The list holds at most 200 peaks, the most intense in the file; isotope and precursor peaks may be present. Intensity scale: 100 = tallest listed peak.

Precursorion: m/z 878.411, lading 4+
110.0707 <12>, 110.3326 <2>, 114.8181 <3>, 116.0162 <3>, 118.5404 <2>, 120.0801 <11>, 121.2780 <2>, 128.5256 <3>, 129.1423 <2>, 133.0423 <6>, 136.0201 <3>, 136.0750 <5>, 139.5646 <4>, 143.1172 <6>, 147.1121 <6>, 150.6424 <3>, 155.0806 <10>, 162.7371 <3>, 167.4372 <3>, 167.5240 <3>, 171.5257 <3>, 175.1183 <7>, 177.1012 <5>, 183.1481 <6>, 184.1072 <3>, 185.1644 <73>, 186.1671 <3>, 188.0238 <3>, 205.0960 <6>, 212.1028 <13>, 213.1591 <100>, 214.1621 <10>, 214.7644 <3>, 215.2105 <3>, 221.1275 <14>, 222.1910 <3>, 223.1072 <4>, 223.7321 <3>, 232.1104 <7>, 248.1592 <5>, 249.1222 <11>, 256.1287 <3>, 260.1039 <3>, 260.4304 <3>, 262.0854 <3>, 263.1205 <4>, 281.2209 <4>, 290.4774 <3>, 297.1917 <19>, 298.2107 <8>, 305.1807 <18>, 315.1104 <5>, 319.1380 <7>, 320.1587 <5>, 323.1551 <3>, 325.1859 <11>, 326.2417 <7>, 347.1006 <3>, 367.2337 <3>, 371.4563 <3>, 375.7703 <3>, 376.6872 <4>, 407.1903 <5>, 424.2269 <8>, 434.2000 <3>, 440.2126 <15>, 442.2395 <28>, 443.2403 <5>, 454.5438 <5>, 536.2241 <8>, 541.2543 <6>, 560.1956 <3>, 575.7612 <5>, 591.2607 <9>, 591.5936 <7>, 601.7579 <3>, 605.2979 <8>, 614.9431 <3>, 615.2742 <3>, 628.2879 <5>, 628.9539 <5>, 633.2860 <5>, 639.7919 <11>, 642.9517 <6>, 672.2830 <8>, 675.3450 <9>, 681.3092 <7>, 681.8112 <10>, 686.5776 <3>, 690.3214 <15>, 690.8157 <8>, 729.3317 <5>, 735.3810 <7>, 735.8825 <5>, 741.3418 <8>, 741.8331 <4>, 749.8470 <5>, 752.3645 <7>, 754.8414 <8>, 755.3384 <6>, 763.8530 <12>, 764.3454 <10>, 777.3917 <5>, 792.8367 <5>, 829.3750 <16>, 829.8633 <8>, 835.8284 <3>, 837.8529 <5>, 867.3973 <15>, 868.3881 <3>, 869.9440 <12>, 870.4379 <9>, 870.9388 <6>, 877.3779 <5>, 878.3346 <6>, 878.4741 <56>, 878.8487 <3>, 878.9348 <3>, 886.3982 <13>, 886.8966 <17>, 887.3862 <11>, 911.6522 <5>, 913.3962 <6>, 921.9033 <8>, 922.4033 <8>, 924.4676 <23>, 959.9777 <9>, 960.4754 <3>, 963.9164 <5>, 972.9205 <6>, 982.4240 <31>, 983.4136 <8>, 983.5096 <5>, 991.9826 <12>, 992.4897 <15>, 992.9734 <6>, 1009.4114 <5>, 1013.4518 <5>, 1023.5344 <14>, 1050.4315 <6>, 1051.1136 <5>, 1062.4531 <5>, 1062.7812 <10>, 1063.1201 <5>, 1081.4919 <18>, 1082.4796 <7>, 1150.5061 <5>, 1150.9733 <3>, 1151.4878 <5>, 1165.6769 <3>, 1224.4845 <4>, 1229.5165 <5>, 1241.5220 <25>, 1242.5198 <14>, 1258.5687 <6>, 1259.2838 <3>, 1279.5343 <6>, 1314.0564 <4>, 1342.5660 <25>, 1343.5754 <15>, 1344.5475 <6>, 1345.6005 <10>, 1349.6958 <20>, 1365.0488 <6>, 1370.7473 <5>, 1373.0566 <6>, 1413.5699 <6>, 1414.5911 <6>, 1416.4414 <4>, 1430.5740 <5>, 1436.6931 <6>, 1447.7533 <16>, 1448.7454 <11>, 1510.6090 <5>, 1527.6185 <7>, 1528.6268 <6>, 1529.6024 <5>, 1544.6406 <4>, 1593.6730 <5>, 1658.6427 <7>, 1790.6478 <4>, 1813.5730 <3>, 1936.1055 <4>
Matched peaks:
| m/z | ion |
|---|---|
| 110.0707 | immonium H |
| 120.0801 | immonium F |
| 133.0423 | immonium C(cam) |
| 136.0750 | immonium Y |
| 147.1121 | y1+ |
| 155.0806 | int. PG |
| 185.1644 | a2+ |
| 186.1671 | a2+ iso1 |
| 212.1028 | int. PGG |
| 213.1591 | b2+ |
| 214.1621 | b2+ iso1 |
| 221.1275 | int. TF-CO |
| 232.1104 | int. C(cam)V-CO |
| 248.1592 | y2+ |
| 249.1222 | int. TF |
| 260.1039 | int. C(cam)V |
| 262.0854 | int. TC(cam) |
| 305.1807 | y3+ |
| 325.1859 | int. IPGG |
| 326.2417 | b3+ |
| 367.2337 | int. VIPG |
| 376.6872 | y6++ |
| 424.2269 | y4-H2O+ |
| 434.2000 | y7++ |
| 440.2126 | int. PGGID |
| 442.2395 | y4+ |
| 443.2403 | y4+ iso1 |
| 541.2543 | y9++ |
| 605.2979 | y5+ |
| 752.3645 | y6+ |
| 867.3973 | y7+ |
| 982.4240 | y8+ |
| 991.9826 | b18++ |
| 992.4897 | b18++ iso1 |
| 1009.4114 | y17-NH3++ |
| 1081.4919 | y9+ |
| 1151.4878 | y19-NH3++ |
| 1224.4845 | y10-NH3+ |
| 1241.5220 | y10+ |
| 1242.5198 | y10+ iso1 |
| 1314.0564 | y22-NH3++ |
| 1342.5660 | y11+ |
| 1343.5754 | y11+ iso1 |
| 1510.6090 | y13-NH3+ |
Putative peptide: LVIPGGIDTSTHFHQTFMNATC(cam)VDDFYHGTK picked at isotope +1, probability 0.90
Mods: carbamidomethylation on C22; Molecular formula: C156H229N41O48S2; Calculated monoisotopic mass: 3508.6180 Da; Share of listed intensity explained: 40%; Protein: Dihydropyrimidinase-related protein 5 (DPYSL5, Q9BPU6); Neutral mass: 3509.615 Da (M+1 peak); Residues whose order the peaks leave open: L1-V2, P4-M18, N19-A20

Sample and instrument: Sample from Homo sapiens. Enzymatic digestion was performed using trypsin. Frag. method: HCD.